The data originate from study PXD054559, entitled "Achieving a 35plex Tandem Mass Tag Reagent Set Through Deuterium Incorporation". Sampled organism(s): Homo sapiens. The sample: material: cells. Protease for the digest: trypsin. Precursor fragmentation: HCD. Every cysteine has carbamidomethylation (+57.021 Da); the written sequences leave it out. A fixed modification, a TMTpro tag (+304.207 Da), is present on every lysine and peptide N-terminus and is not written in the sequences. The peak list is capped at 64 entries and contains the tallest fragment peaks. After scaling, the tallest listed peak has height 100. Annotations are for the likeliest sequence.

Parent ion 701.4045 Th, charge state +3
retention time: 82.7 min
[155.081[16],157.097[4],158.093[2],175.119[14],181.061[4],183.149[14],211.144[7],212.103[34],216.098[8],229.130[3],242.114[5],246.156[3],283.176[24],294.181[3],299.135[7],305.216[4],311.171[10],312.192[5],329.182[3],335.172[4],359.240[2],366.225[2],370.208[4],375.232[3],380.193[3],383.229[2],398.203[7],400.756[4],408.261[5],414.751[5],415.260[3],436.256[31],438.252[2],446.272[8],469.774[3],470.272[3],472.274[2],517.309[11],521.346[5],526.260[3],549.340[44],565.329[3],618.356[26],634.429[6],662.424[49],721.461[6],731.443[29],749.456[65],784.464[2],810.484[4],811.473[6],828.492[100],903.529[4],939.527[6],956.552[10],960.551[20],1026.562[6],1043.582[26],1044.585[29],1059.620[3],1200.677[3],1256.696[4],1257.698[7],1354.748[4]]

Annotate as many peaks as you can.
ion	m/z
y1	175.12
y2	246.16
y3	359.24
y4	446.27
y5	517.31
y6	618.36
y7	731.44
y7^2	366.23
y8	828.49
y8^2	414.75
y9	956.55
y10	1043.58
y13	1256.70
b1	436.26
b2	549.34
b3	662.42
b4	749.46
b6	903.53
b7	960.55
b8	1059.62
y1-17	158.09
y2-17	229.13
y8-18	810.48
y8-17	811.47
y9-17	939.53
y9-18^2	469.77
y9-17^2	470.27
y10-17	1026.56
b11-17	1354.75
a1	408.26
a2	521.35
a3	634.43
a4	721.46
int. PG	155.08
int. GV	157.10
int. PL-28	183.15
int. PL	211.14
int. PGG	212.10
int. SQ	216.10
int. SPG	242.11
int. PLT-18	294.18
int. SPGG	299.14
int. PGGV	311.17
int. PLT	312.19
int. PLTA	383.23
int. PGGVS	398.20
int. PGGVSQ	526.26
tag ion	305.22
y10 M+1	1044.59

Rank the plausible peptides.
MLLSPGGVSQPLTASLAR, probability 0.99